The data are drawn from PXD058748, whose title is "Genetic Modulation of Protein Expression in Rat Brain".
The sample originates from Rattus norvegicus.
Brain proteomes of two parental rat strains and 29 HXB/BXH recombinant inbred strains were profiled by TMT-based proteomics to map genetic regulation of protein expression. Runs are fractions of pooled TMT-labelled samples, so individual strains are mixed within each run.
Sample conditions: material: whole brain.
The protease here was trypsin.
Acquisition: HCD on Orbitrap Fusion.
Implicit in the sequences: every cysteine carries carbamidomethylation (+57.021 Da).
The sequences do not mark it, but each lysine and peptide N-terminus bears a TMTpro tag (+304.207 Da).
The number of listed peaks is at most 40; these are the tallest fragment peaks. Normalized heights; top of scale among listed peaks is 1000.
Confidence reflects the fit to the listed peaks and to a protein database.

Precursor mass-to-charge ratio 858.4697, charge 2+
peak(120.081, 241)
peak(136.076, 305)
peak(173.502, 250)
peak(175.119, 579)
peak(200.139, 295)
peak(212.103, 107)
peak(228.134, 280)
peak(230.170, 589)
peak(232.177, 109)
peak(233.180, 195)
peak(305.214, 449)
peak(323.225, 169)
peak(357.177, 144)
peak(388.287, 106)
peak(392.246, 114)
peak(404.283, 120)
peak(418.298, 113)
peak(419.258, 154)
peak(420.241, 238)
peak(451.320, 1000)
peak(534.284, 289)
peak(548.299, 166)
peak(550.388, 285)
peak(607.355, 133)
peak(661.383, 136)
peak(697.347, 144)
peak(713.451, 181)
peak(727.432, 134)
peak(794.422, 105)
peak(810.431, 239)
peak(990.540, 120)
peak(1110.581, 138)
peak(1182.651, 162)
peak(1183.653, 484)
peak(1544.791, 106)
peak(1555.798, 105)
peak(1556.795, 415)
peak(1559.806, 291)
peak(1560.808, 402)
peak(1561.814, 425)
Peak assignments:
175.119	y1 +R
607.355	y5
1182.651	y10
419.258	b1 +N
534.284	b2 +D
697.347	b3 +Y
810.431	b4 +L
136.076	Y immonium
305.214	cleaved tag
Leading candidate: NDYLIGEVYVAR, 99%
Modifications: only the fixed ones
Bond coverage: 6 of 11
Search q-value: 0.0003
From protein: E3 ubiquitin-protein ligase listerin (Ltn1, F1M9Q3)
Location: 816-827
Measured neutral mass: 1714.925 Da
Residues whose order the peaks leave open: I5-E7, V8-A11